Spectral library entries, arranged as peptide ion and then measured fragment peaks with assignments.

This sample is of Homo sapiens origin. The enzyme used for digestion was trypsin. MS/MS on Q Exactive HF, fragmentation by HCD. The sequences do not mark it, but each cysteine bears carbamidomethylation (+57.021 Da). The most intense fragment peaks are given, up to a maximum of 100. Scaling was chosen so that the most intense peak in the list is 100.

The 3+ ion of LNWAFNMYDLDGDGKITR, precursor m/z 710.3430
104.053 [6] <imm M>; 110.072 [3]; 120.081 [10] <imm F>;
129.103 [9]; 130.065 [3]; 133.061 [11];
136.076 [8] <imm Y>; 157.096 [2]; 157.133 [3];
159.092 [14] <imm W>; 172.072 [6]; 175.119 [16] <y1>;
183.113 [5]; 185.129 [4]; 185.165 [38];
200.139 [4] <a2>; 201.123 [6]; 203.121 [3];
204.098 [4]; 211.109 [3] <b2-NH3>; 213.160 [27];
218.096 [3]; 228.135 [14] <b2>; 229.119 [5];
230.077 [6]; 235.144 [3]; 243.134 [2];
244.093 [3]; 258.123 [3]; 262.119 [6];
270.072 [3]; 286.151 [4]; 287.099 [12];
300.119 [3]; 303.178 [8]; 303.418 [12];
309.672 [2]; 333.157 [3]; 342.202 [7];
343.162 [4]; 345.140 [3]; 372.168 [3];
399.236 [3]; 400.183 [9]; 416.262 [18];
429.238 [4]; 432.176 [2]; 487.299 [34];
512.275 [4]; 515.213 [6]; 530.284 [3];
543.201 [4]; 545.264 [3]; 561.216 [4];
574.370 [4] <y5>; 586.765 [3]; 587.275 [2];
618.223 [2]; 618.339 [74]; 626.814 [2] <y11(2+)>;
643.268 [4]; 656.292 [3]; 658.337 [5];
692.335 [2] <y12(2+)>; 717.411 [13]; 722.828 [3];
722.958 [2]; 744.317 [2]; 746.409 [7] <y7>;
749.349 [3] <y13(2+)>; 755.352 [2]; 757.391 [2];
773.368 [20]; 774.430 [100]; 822.882 [5] <y14(2+)>;
825.373 [3]; 830.404 [2]; 831.357 [4];
845.466 [87]; 850.427 [2]; 858.421 [4] <y15(2+)>;
861.443 [7] <y8>; 868.440 [3]; 886.456 [11];
943.455 [5]; 958.548 [8]; 960.387 [6];
971.485 [2]; 974.524 [5] <y9>; 1016.479 [3];
1034.464 [3]; 1073.573 [3]; 1089.550 [7] <y10>;
1154.525 [4]; 1155.513 [4] <b9>; 1172.543 [25];
1244.623 [4]; 1252.609 [7] <y11>; 1383.654 [3] <y12>;
1413.661 [3]
Confidence: high

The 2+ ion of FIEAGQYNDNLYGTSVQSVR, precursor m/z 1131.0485
101.071 [6] <imm Q>; 110.721 [4]; 120.081 [22] <imm F>;
126.055 [8]; 138.055 [15]; 161.408 [2];
163.061 [3]; 168.066 [9]; 175.120 [21] <y1>;
186.073 [3]; 186.088 [8] <GQ internal>; 201.087 [4] <EA internal>;
204.087 [25]; 217.222 [8]; 217.245 [6];
233.165 [49] <a2>; 243.134 [5] <IE internal>; 257.125 [12] <AGQ internal>;
261.160 [34] <b2>; 274.092 [3]; 274.187 [7] <y2>;
275.135 [4]; 303.097 [8]; 314.172 [4] <IEA internal>;
361.220 [28] <y3>; 366.140 [5]; 368.156 [8];
386.167 [5] <EAGQ internal>; 390.202 [26] <b3>; 404.194 [3];
420.187 [2] <AGQY internal>; 457.226 [5]; 461.242 [8] <b4>;
472.257 [3] <y4-NH3>; 489.279 [27] <y4>; 518.263 [6] <b5>;
531.218 [6]; 533.236 [3]; 535.290 [6];
575.246 [2]; 588.345 [12] <y5>; 601.297 [3];
618.321 [3] <a6>; 629.295 [3] <b6-NH3>; 646.319 [9] <b6>;
675.250 [4]; 675.379 [35] <y6>; 765.368 [3];
776.428 [16] <y7>; 778.301 [3]; 782.386 [3];
788.321 [4]; 791.377 [4] <b7-H2O>; 793.916 [5];
809.383 [7] <b7>; 815.442 [5] <y8-H2O>; 833.449 [100] <y8>;
863.409 [3] <y15-H2O(2+)>; 876.382 [4]; 902.949 [2];
923.425 [3] <b8>; 970.400 [3]; 978.503 [3] <y9-H2O>;
987.420 [3]; 988.409 [5]; 989.426 [3];
996.512 [82] <y9>; 1006.466 [6]; 1038.463 [3] <b9>;
1039.454 [3]; 1109.602 [22] <y10>; 1122.047 [3] <precursor-H2O(2+)>;
1136.489 [3]; 1204.550 [8]; 1206.621 [3] <y11-NH3>;
1223.643 [32] <y11>; 1248.548 [3] <b11-NH3>; 1265.587 [3] <b11>;
1266.573 [3]; 1275.615 [4]; 1338.670 [23] <y12>;
1413.070 [3]; 1435.696 [9] <y13-NH3>; 1452.711 [47] <y13>;
1590.727 [3]; 1598.757 [7] <y14-NH3>; 1599.731 [5];
1615.773 [46] <y14>; 1673.759 [3] <b15>; 1726.754 [4];
1727.812 [4]; 1743.827 [8] <y15>; 1783.842 [5] <y16-NH3>;
1800.872 [22] <y16>; 1801.847 [22]; 1802.825 [9];
1871.885 [8] <y17>; 2000.954 [8] <y18>; 2001.909 [7];
2002.957 [3]
Confidence: high

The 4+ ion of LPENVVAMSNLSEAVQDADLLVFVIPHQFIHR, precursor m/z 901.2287
102.055 [7] <imm E>; 104.053 [10] <imm M>; 120.081 [19] <imm F>;
136.076 [8]; 143.118 [6] <VA-CO internal>; 171.113 [5] <VA internal>;
175.120 [13] <y1>; 183.150 [6] <a2>; 187.108 [6];
199.072 [6] <SE-H2O internal>; 202.082 [8] <SN internal>; 211.145 [8] <b2>;
216.170 [11]; 217.082 [10] <SE internal>; 227.103 [8] <PE internal>;
228.134 [10] <NL internal>; 244.093 [6] <EN internal>; 254.150 [7];
263.103 [5]; 288.119 [13] <SEA internal>; 300.154 [5] <EAV internal>;
325.226 [6]; 376.187 [18]; 387.190 [5] <SEAV internal>;
415.227 [16]; 430.156 [7] <QDAD internal>; 440.214 [7] <PENV internal>;
467.756 [10] <y7(2+)>; 475.257 [6]; 519.255 [7];
526.216 [6]; 528.267 [13]; 539.282 [7] <PENVV internal>;
543.237 [6]; 553.300 [14] <b5>; 571.252 [8];
584.806 [27]; 589.267 [5]; 610.318 [8] <PENVVA internal>;
610.801 [5]; 611.306 [7]; 619.317 [12];
627.341 [8]; 628.326 [15]; 628.819 [6];
639.300 [7]; 647.368 [8] <y10(2+)>; 652.368 [22] <b6>;
656.328 [5]; 671.396 [5]; 675.329 [5];
677.372 [5]; 683.836 [8]; 684.335 [8];
696.900 [10] <y11(2+)>; 720.354 [6]; 723.405 [23] <b7>;
728.360 [5]; 738.369 [6]; 741.356 [7];
753.443 [8] <y12(2+)>; 755.393 [7]; 758.442 [5];
809.987 [7] <y13(2+)>; 837.436 [8]; 854.446 [27] <b8>;
867.504 [7] <y14(2+)>; 873.471 [5]; 878.505 [9];
903.016 [12] <y15(2+)>; 923.466 [9] <b9-H2O>; 934.502 [100] <y7>;
941.478 [5] <b9>; 960.531 [21] <y16(2+)>; 979.552 [11];
1001.530 [6]; 1015.547 [9] <y17-H2O(2+)>; 1016.048 [20] <y17-NH3(2+)>;
1017.535 [9]; 1018.021 [5]; 1024.559 [26] <y17(2+)>;
1037.508 [10] <b10-H2O>; 1043.631 [13]; 1047.586 [28] <y8>;
1055.520 [33] <b10>; 1074.092 [17] <y18(2+)>; 1099.609 [17];
1109.617 [14] <y19(2+)>; 1126.618 [6]; 1130.661 [13];
1146.656 [16] <y9>; 1168.604 [11] <b11>; 1174.143 [6] <y20(2+)>;
1174.629 [10]; 1217.663 [11]; 1237.630 [7] <b12-H2O>;
1243.753 [6]; 1293.724 [34] <y10>; 1392.793 [17] <y11>;
1505.882 [7] <y12>
Confidence: fairly high
Next best: PLENVVAMSNLSEAVQDADLLVFVIPHQFIHR (very low)

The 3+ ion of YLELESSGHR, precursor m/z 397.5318
101.072 [8]; 102.056 [12] <imm E>; 104.054 [4];
110.072 [24] <imm H>; 112.087 [5] <imm R-NH3>; 119.050 [5];
120.081 [42]; 128.107 [3]; 129.066 [4];
129.103 [29]; 130.087 [11]; 136.076 [100] <imm Y>;
143.118 [8]; 147.045 [4]; 147.113 [19];
157.097 [4]; 158.093 [8] <y1-NH3>; 171.114 [3];
173.129 [43]; 175.119 [26] <y1>; 183.113 [5];
183.149 [24]; 185.092 [3]; 185.165 [4];
186.090 [3]; 186.124 [3]; 197.129 [11];
199.181 [16]; 200.140 [3]; 201.124 [8];
211.145 [11]; 215.140 [26]; 216.913 [16];
219.113 [3]; 223.156 [4]; 225.124 [7];
227.176 [6]; 231.114 [7]; 240.133 [3];
243.134 [14]; 249.160 [37] <a2>; 251.150 [5];
258.145 [4]; 264.110 [4]; 272.139 [3] <y5(2+)>;
272.172 [9]; 277.155 [6] <b2>; 288.203 [3];
289.161 [3]; 303.106 [4]; 308.172 [4];
310.177 [5]; 311.195 [5]; 311.697 [19];
327.650 [4] <y6-H2O(2+)>; 330.521 [6]; 333.663 [5];
354.693 [9]; 359.204 [14]; 369.198 [6] <y3>;
371.242 [4]; 379.230 [3]; 380.173 [4];
382.693 [4]; 385.691 [4]; 393.225 [3];
394.210 [4]; 406.198 [3] <b3>; 415.212 [3];
448.716 [8] <y8-H2O(2+)>; 456.232 [7] <y4>; 481.290 [3];
484.325 [6]; 485.329 [10]; 487.301 [4];
488.244 [5]; 489.743 [7]; 495.276 [7];
498.270 [10]; 499.296 [4]; 508.253 [5];
517.292 [6]; 543.263 [19] <y5>; 544.274 [4];
552.305 [8]; 569.309 [19]; 607.322 [3];
611.322 [6]; 616.345 [9]; 622.379 [3];
630.381 [3]; 654.294 [3] <y6-H2O>; 663.337 [5];
672.308 [15] <y6>; 673.321 [3]; 681.345 [15];
682.381 [3]; 779.404 [19]; 785.386 [7] <y7>;
892.494 [7]
Confidence: high